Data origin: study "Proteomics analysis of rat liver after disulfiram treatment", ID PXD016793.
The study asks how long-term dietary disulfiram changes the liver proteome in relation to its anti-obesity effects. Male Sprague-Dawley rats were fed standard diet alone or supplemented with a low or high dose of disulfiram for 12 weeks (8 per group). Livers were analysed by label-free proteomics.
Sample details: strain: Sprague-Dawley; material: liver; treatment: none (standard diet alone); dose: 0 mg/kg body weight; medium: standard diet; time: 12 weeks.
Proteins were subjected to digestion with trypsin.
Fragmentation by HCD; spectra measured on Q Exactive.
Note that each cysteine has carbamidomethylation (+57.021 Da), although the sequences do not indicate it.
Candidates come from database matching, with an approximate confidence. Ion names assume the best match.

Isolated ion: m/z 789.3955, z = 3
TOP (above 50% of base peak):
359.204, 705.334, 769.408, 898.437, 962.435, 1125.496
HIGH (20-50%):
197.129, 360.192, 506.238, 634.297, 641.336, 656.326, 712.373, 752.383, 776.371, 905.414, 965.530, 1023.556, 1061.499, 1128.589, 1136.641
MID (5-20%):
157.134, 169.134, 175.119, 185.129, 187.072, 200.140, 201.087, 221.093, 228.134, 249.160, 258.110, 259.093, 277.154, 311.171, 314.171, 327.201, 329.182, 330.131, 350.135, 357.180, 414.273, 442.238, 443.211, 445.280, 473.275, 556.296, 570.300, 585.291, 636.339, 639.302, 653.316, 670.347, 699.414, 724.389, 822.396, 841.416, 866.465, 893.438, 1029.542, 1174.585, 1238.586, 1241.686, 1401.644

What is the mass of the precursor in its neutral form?
2365.165 Da, from (m/z − 1.00728) × 3.

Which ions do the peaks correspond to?
175.119 y1 +R | 359.204 y3 +PS | 506.238 y4 +M[Oxidation] | 634.297 y5 +Q | 705.334 y6 +A | 776.371 y7 +A | 905.414 y8 +E | 962.435 y9 +G | 1125.496 y10 +Y | 1238.586 y11 +L | 1401.644 y12 +Y | 185.129 b2 +LA | 314.171 b3 +E | 443.211 b4 +E | 556.296 b5 +L | 670.347 b6 +N | 769.408 b7 +V | 866.465 b8 +P | 965.530 b9 +V | 1128.589 b10 +Y | 1241.686 b11 +L | 442.238 y4-CH4SO | 570.300 y5-CH4SO | 641.336 y6-CH4SO | 712.373 y7-CH4SO | 841.416 y8-CH4SO | 898.437 y9-CH4SO | 1061.499 y10-CH4SO | 1174.585 y11-CH4SO | 653.316 b6-NH3 | 752.383 b7-NH3 | 157.134 a2 | 169.134 VP-CO internal | 187.072 GE internal | 197.129 VP internal | 200.140 LN-CO internal | 201.087 AE internal | 221.093 YG internal | 228.134 LN internal | 249.160 YL-CO internal | 258.110 GEA internal | 259.093 EE internal | 277.154 YL internal | 311.171 NVP internal | 327.201 LNV internal | 330.131 AEE internal | 350.135 YGE internal | 357.180 ELN internal | 360.192 PVY internal | 473.275 PVYL internal | 636.339 PVYLY internal

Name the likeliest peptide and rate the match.
LAEELNVPVYLYGEAAQM[Oxidation]PSR
Match probability: 99%